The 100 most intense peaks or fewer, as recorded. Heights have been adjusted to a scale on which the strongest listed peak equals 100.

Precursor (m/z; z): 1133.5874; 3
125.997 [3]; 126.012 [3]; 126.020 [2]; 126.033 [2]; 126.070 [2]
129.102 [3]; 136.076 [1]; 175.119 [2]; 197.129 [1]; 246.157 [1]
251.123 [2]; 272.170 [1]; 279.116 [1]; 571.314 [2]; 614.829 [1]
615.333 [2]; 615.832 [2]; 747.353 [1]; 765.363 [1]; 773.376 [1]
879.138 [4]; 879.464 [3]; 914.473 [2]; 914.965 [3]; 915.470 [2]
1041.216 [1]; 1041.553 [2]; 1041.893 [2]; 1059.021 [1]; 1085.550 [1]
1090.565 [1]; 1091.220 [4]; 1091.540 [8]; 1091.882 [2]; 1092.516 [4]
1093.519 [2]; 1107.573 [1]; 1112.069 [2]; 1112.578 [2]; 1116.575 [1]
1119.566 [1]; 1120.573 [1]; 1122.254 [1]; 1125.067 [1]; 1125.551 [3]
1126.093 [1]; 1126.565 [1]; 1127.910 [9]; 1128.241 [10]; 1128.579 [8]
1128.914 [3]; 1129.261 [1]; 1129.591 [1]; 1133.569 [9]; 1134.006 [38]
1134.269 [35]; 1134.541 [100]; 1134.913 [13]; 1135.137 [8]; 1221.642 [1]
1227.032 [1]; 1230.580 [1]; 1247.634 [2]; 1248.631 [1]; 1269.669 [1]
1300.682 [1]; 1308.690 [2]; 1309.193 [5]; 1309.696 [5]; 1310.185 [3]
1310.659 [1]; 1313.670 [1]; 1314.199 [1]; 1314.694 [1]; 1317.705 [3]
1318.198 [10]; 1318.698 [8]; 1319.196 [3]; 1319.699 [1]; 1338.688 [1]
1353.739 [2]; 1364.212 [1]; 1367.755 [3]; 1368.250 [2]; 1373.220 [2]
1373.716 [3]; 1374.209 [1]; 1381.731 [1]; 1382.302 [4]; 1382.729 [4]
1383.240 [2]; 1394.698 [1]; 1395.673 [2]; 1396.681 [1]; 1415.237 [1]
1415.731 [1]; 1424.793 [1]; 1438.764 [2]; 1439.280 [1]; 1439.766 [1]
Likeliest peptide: MFSGTLGAPPTVAILDNLSRELARDSDRHMK, weak, 60%
Peak identities: 129.102 y1-H2O | 251.123 a2 | 279.116 b2 | 571.314 y4 | 614.829 y10^2 | 615.333 y10^2 13C | 615.832 y10^2 13C2 | 747.353 b8-H2O | 765.363 b8 | 773.376 y6 | 914.473 y15^2 | 1112.069 y19-NH3^2 | 1112.578 y19-NH3^2 13C | 1127.910 prec-NH3^3 | 1128.241 prec-NH3^3 13C | 1128.579 prec-NH3^3 13C2 | 1128.914 prec-NH3^3 13C3 | 1308.690 y23-H2O^2 | 1309.193 y23-NH3^2 | 1309.696 y23-NH3^2 13C | 1313.670 b25^2 | 1317.705 y23^2 | 1318.198 y23^2 13C | 1318.698 y23^2 13C2 | 1319.196 y23^2 13C3 | 1373.220 y25-NH3^2 | 1373.716 y25-NH3^2 13C | 1374.209 y25-NH3^2 13C2 | 1381.731 y25^2 | 1438.764 b15-H2O | 1439.766 b15-H2O 13C

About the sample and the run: Sample from Akkermansia muciniphila ATCC BAA-835. The sample: strain: MucT (ATCC BAA-835); material: cells; medium: basal medium; treatment: vehicle control; time: 12 h. Cleavage enzyme: trypsin. Mass spectrometer Orbitrap Exploris 480, fragmentation HCD.